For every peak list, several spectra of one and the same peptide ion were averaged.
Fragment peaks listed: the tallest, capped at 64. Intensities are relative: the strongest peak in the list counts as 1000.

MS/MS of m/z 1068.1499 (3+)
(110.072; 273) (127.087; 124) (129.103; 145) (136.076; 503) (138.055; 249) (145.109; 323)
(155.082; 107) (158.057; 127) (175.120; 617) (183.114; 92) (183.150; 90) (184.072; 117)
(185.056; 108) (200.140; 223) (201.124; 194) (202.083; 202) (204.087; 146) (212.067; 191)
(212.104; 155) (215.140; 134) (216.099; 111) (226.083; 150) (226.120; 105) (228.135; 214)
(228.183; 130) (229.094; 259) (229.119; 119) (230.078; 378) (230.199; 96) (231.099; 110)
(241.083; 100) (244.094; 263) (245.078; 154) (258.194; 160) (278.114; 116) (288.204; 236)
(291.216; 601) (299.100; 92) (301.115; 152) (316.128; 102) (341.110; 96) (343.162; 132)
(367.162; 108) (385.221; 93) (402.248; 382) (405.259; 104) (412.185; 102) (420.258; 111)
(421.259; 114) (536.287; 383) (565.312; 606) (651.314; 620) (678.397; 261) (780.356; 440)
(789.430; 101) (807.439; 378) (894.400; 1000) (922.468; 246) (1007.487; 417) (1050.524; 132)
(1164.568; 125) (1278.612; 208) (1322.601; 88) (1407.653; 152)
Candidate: [+144.1021]-IYDDENISNNIDNMENNQDEIYNLR - 99%
Matched intensity: 74%
From protein: C2 domain-containing protein (PF3D7_1243900, Q8I4Z1)
Residues: 1305-1329
Matched peaks: 136.076 immonium Y, 145.109 cleaved tag, 175.120 y1, 183.114 int(IS-H2O), 184.072 int(SN-H2O), 200.140 int(NI-CO), 201.124 int(IS), 202.083 int(SN), 216.099 int(EN-CO), 226.083 int(EN-H2O), 228.135 int(NI), 229.094 int(NN), 229.119 int(ID), 230.078 int(DN), 230.199 a1, 244.094 int(EN), 245.078 int(DE), 258.194 b1, 278.114 int(YN), 288.204 y2, 316.128 int(SNN), 343.162 int(NID), 385.221 y3-NH3, 402.248 y3, 421.259 b2, 536.287 b3, 565.312 y4, 651.314 b4, 678.397 y5, 780.356 b5, 789.430 y6-H2O, 807.439 y6, 894.400 b6, 922.468 y7, 1007.487 b7, 1050.524 y8, 1164.568 y9, 1278.612 y10, 1322.601 b10, 1407.653 y11

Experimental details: The material is from Plasmodium falciparum. The spectra were recorded with HCD fragmentation.